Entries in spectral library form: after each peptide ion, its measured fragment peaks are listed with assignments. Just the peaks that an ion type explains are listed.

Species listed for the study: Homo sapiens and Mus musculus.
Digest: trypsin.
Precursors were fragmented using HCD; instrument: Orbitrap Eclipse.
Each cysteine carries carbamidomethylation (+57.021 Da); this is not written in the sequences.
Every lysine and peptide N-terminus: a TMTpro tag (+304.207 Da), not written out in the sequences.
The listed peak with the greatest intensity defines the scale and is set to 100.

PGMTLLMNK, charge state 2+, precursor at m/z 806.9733
305.21 100 tag ion
451.32 70 y1
459.29 35 b2
562.33 22 a3
565.36 31 y2
590.33 43 b3
663.38 8 a4
673.37 14 b4-H2O
691.38 64 b4
696.40 45 y3
776.46 26 a5
786.45 17 b5-H2O
804.46 69 b5
809.49 33 y4
889.55 9 a6
917.54 66 b6
922.57 18 y5
1023.62 10 y6
1048.58 25 b7
1162.62 8 b8
Confidence in the match: almost certain

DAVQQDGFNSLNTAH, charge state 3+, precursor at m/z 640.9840
120.08 30 immonium F
156.08 32 y1
173.13 2 internal SL-CO
177.10 3 internal GF-CO
198.09 3 internal NT-H2O
201.12 1 internal SL
202.08 3 internal NS
205.10 1 internal GF
209.10 3 y2-H2O
216.10 5 internal NT
227.11 10 y2
228.13 2 internal VQ
244.09 4 internal QD
257.12 2 internal QQ
262.12 3 internal FN
301.11 1 internal QDG
305.21 2 tag ion
315.17 2 internal NSL
328.16 8 y3
420.24 44 b1
424.19 2 y4-H2O
425.18 4 y4-NH3
442.20 10 y4
463.28 13 a2
491.28 100 b2
538.26 1 y5-NH3
555.29 5 y5
562.35 20 a3
590.35 62 b3
624.31 1 y6-H2O
690.41 5 a4
718.40 21 b4
739.34 3 y7-NH3
756.36 7 y7
846.46 2 b5
903.43 1 y8
960.45 3 y9
961.49 3 b6
1001.48 3 b7-NH3
1018.51 3 b7
1075.48 1 y10
Confidence in the match: almost certain

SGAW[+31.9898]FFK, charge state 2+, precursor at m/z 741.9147
120.08 22 immonium F
305.21 65 tag ion
347.14 14 internal GAW[+31.9898]
364.25 14 a1
392.25 34 b1
449.27 16 b2
451.32 100 y1
492.31 15 a3
520.31 23 b3
581.37 4 y2-NH3
598.39 31 y2
710.38 19 a4
738.37 59 b4
745.46 18 y3
857.45 41 a5
885.44 39 b5
946.50 24 y4-NH3
963.53 13 y4
1004.51 17 a6
1032.51 22 b6
1034.56 4 y5
1091.58 12 y6
Confidence in the match: highly likely